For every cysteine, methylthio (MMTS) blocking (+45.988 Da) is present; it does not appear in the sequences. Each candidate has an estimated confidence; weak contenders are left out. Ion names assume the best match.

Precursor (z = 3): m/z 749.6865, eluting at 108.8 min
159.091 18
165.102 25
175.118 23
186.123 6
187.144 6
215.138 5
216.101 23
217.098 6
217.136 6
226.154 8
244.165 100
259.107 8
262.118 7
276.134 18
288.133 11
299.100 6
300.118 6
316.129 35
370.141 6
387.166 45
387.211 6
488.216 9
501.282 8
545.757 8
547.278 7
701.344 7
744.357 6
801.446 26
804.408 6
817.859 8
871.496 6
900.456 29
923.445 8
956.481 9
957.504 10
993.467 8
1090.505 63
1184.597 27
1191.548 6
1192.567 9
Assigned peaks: 175.118: y(1) +R | 701.344: y(5) | 993.467: y(7) +YE | 1090.505: y(8) +P | 545.757: y(8)++ | 1191.548: y(9) +T | 817.859: y(14)++ | 316.129: b(2) +WE | 387.166: b(3) +A | 488.216: y(7)-H2O++ | 288.133: a(2) | 300.118: int PSD | 159.091: imm. W
Peptide call: WEAIISGPSDTPYENHQFR
Posterior probability: 90%
Also possible: nothing close
Chemical formula: C101H143N27O32 | Share of listed intensity explained: 39% | Bond coverage: 8 of 18 | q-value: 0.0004

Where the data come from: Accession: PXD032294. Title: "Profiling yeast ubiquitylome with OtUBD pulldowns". The specimen is from Saccharomyces cerevisiae. Recorded for this sample: material: whole cell lysate, affinity pulldown eluate; medium: YPD; time: mid-exponential phase. Protease: trypsin. Acquired on Q Exactive.